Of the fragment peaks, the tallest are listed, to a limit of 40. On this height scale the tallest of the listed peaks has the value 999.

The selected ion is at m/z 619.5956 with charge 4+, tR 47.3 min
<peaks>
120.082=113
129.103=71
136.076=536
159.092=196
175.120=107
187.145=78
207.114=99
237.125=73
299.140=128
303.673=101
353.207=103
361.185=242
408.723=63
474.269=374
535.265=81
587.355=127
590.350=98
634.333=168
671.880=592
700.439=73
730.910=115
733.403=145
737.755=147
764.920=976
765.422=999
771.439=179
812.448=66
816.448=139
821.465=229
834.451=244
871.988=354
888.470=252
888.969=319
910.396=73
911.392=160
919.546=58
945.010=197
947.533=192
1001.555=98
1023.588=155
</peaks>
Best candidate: YTNRVVTLWYRPPELLLGER - very strong, 99%
Mods: none
Molecular formula: C115H179N31O30
Theoretical neutral mass: 2474.3434 Da
Mass error: +4.0 ppm
Explained intensity: 88%
Bond coverage: 15 of 19
Observed mass: 2474.353 Da
Identified fragments:
* 136.08 = imm(Y)
* 159.09 = imm(W)
* 175.12 = y1
* 237.13 = a2
* 361.19 = y3
* 408.72 = b7-H2O(2+)
* 474.27 = y4
* 535.27 = b4
* 587.36 = y5
* 590.35 = y10(2+)
* 634.33 = b5
* 671.88 = y11(2+)
* 700.44 = y6
* 733.40 = b6
* 737.76 = y18(3+)
* 764.92 = y12(2+)
* 765.42 = y12(2+) iso1
* 771.44 = y19(3+)
* 812.45 = y7-NH3
* 816.45 = b7-H2O
* 821.47 = y13(2+)
* 834.45 = b7
* 871.99 = y14(2+)
* 888.47 = b14(2+)
* 888.97 = b14(2+) iso1
* 919.55 = a8
* 945.01 = b15(2+)
* 947.53 = b8
* 1001.56 = b16(2+)
* 1023.59 = y9

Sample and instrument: Organism: Homo sapiens. Proteins were digested with trypsin. Fragmented by HCD.